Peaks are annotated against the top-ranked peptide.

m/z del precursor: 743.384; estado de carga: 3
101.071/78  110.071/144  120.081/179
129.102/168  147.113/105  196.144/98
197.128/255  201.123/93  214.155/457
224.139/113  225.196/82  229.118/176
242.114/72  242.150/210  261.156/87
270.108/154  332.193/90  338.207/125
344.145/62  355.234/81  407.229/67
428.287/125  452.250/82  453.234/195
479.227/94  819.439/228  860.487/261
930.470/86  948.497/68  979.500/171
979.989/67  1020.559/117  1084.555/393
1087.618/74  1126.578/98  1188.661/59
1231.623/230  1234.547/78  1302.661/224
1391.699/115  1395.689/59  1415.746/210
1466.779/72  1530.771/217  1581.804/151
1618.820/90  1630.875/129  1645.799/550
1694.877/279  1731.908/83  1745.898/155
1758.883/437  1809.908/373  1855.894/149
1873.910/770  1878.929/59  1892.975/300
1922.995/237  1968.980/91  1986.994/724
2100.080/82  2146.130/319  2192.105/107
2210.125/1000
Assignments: {"a_1": 101.071, "imm. H": 110.071, "imm. F": 120.081, "y_1-H2O": 129.102, "y_1": 147.113, "LD-CO internal": 201.123, "a_2": 214.155, "b_2-H2O": 224.139, "LD internal": 229.118, "b_2": 242.150, "y_2": 261.156, "y_3": 332.193, "b_3-NH3": 338.207, "DLD internal": 344.145, "b_3": 355.234, "b_4-H2O": 452.250, "b_4-NH3": 453.234, "y_4": 479.227, "y_8": 819.439, "y_9-NH3": 930.470, "b_9-H2O": 979.500, "y_10-CH4SO": 1020.559, "y_10": 1084.555, "b_10-H2O": 1126.578, "y_11": 1231.623, "y_12": 1302.661, "b_12-H2O": 1391.699, "y_13": 1415.746, "y_14-CH4SO": 1466.779, "y_14": 1530.771, "y_15-CH4SO": 1581.804, "b_15-H2O": 1618.820, "y_15": 1645.799, "y_16-CH4SO": 1694.877, "b_16-H2O": 1731.908, "y_16": 1758.883, "y_17-CH4SO": 1809.908, "y_17-H2O": 1855.894, "y_17": 1873.910, "b_17-H2O": 1878.929, "y_18-CH4SO": 1922.995, "y_18-H2O": 1968.980, "y_18": 1986.994, "y_19": 2100.080}
Suggested sequence: QLLDLDDLAFHQGGLLM[Oxidation]ANK
Reliability: firm, 99%
Calculated mass: 2227.1307 Da | Explained intensity: 71% | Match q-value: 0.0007 | Order not fixed by the main ion series: H11-Q12, G13-L16

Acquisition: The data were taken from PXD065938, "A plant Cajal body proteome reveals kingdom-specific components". Source organism: Nicotiana benthamiana. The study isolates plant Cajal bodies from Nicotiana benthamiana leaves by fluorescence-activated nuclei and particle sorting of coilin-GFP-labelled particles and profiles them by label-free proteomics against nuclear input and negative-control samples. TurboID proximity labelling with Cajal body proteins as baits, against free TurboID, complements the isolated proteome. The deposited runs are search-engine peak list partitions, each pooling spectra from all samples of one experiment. The sample: material: leaf nuclear fractions and isolated Cajal bodies; extract: fluorescence-activated sorted nuclei and particles, crosslink reversed; method: label-free, Orbitrap Exploris 480, top20 HCD; pooled peak list. Protein cleavage by trypsin. Fragment peaks have been charge-reduced to 1+ wherever their charge could be determined.